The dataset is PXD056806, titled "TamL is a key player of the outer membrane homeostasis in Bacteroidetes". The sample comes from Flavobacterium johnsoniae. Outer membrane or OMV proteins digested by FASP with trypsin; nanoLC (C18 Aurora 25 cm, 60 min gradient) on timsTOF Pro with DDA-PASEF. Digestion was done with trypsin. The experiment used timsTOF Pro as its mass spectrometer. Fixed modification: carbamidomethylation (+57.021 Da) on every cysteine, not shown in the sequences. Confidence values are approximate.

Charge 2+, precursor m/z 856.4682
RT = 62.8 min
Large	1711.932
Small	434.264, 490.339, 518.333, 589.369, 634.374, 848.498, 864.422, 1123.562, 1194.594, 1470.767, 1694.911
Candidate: KILYACDTLSLSSIK [probable, 90%]
Formula: C76H130N18O24S | Intensity explained: 97% | Protein's organism: Flavobacterium johnsoniae
Peak annotations:
| m/z | ion |
|---|---|
| 434.264 | y4 |
| 634.374 | y6 |
| 848.498 | y8 |
| 1123.562 | y10 |
| 1194.594 | y11 |
| 1470.767 | y13 |
| 518.333 | b4 |
| 589.369 | b5 |
| 864.422 | b7 |
| 490.339 | a4 |
| 1711.932 | p |